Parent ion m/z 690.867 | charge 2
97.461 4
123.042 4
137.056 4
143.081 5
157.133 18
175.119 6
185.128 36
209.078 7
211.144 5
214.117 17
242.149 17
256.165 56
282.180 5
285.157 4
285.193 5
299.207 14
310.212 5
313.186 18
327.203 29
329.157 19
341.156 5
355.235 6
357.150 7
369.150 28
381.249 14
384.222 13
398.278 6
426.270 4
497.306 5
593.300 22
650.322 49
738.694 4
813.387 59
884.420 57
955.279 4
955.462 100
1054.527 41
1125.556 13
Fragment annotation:
* 175.12 = y1
* 593.30 = y5
* 650.32 = y6
* 813.39 = y7
* 884.42 = y8
* 955.46 = y9
* 1054.53 = y10
* 1125.56 = y11
* 185.13 = b2
* 256.17 = b3
* 327.20 = b4
* 426.27 = b5
* 497.31 = b6
* 157.13 = a2
* 299.21 = a4
* 143.08 = AA internal
* 214.12 = AAA internal
* 242.15 = AAV internal
* 313.19 = AAAV internal
Ranked matches:
1. LAAAVAAYGPSAYR 99%
Formula: C63H97N17O18
Bonds covered: 9 of 13
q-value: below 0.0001
Observed mass: 1379.719 Da

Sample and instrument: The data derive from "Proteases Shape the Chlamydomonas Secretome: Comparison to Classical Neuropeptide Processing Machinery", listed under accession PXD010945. The origin of the sample is Chlamydomonas reinhardtii. The sample: material: soluble secretome of mating gametes; extract: SDS-PAGE gel slice, tryptic digest. The digestion used trypsin. Source instrument: Orbitrap Fusion.